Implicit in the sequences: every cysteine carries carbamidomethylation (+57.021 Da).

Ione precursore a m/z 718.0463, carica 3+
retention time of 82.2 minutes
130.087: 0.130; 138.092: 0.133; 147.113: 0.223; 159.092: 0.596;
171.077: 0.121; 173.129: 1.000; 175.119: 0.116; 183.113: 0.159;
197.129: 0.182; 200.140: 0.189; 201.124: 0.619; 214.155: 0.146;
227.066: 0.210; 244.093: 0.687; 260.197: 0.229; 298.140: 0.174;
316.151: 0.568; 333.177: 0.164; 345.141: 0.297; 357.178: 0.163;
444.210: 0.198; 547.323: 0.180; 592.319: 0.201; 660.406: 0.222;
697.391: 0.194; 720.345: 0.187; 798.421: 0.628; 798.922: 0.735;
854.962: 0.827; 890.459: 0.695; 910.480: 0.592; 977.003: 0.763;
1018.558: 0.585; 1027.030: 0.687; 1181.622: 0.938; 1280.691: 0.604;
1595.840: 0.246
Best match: VTDQISDIVYKDDLTWLK
Probability: 99%
Chemical formula: C98H154N22O32; Theoretical neutral mass: 2151.1100 Da; Backbone bonds with an ion: 14 of 17; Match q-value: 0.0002; From protein: Nebulin (Neb, A0A571BF58); Residues: 5559-5576; Taxon: Mus musculus; Observed mass: 2151.117 Da; Residues whose order the peaks leave open: S6-D7, T15-W16
Matched peaks: a2 (173.129) | y9 (1181.622) | y14^2 (854.962) | y13^2 M+1 (798.922) | y7 (890.459) | internal DQ (244.093) | y17^2 (1027.030) | y13^2 (798.421) | b2 (201.124) | y10 (1280.691) | imm. W (159.092) | y15-17^2 (910.480) | y8 (1018.558) | b3 (316.151) | internal TDQ (345.141) | y13 (1595.840) | y2 (260.197) | y1 (147.113) | y5 (660.406) | b4 (444.210) | y11^2 (697.391) | y4 (547.323) | b3-18 (298.140) | internal DQI (357.178) | b2-18 (183.113) | y1-17 (130.087)

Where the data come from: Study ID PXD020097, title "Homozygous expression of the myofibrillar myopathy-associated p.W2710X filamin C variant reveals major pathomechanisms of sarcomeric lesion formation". Biological source: Mus musculus. Proteins were subjected to digestion with trypsin. These spectra were measured on Q Exactive.